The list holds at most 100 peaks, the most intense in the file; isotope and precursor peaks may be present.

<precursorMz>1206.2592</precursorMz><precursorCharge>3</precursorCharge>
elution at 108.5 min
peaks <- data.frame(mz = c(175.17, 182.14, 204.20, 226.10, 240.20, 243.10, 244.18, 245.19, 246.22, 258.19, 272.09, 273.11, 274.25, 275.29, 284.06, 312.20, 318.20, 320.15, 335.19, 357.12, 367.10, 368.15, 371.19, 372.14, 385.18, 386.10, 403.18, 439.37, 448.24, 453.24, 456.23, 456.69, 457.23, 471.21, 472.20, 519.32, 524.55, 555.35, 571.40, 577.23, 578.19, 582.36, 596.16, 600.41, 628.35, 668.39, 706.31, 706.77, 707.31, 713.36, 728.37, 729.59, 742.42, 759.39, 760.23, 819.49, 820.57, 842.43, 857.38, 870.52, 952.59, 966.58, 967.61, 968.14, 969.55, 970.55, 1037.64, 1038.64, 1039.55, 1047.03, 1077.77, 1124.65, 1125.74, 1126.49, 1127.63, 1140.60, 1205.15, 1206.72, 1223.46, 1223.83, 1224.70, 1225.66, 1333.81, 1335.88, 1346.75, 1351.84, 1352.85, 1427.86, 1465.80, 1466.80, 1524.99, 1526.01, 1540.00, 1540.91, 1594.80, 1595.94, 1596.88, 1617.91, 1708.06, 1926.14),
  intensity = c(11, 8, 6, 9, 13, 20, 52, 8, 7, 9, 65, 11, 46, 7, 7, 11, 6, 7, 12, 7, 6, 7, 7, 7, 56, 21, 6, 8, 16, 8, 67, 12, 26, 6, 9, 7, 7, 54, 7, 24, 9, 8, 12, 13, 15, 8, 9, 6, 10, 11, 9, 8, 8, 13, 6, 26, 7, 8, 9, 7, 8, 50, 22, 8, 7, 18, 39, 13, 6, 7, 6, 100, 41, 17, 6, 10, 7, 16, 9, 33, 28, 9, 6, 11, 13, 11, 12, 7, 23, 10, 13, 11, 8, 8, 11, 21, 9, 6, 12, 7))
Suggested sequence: (cam)-DVLAVIEKPTGSEQPAGC(cam)LENQVSAFLEEIC(cam)R, moderate, 65%; else D(cam)VLAVIEKPTGSEQPAGC(cam)LENQVSAFLEEIC(cam)R, very weak, 5%
Measured neutral mass: 3615.756 Da
Fragment ions for the first candidate: 175.17 is y1; 244.18 is a2; 272.09 is b2; 318.20 is y2-NH3; 335.19 is y2; 385.18 is b3; 448.24 is y3; 456.23 is b4; 519.32 is y8^2+; 555.35 is b5; 577.23 is y4; 578.19 is y4 13C; 668.39 is b6; 706.31 is y5; 819.49 is y6; 820.57 is y6 13C; 966.58 is y7; 967.61 is y7 13C; 1037.64 is y8; 1038.64 is y8 13C; 1047.03 is y18^2+; 1124.65 is y9; 1125.74 is y9 13C; 1223.83 is y10; 1224.70 is y10 13C; 1333.81 is y11-H2O; 1346.75 is y24^2+; 1351.84 is y11; 1465.80 is y12; 1466.80 is y12 13C; 1524.99 is b14; 1526.01 is b14 13C; 1594.80 is y13; 1708.06 is y14

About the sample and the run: Protein digestion was performed with trypsin. These are HCD spectra. Fragment m/z values are accurate only to about 0.5.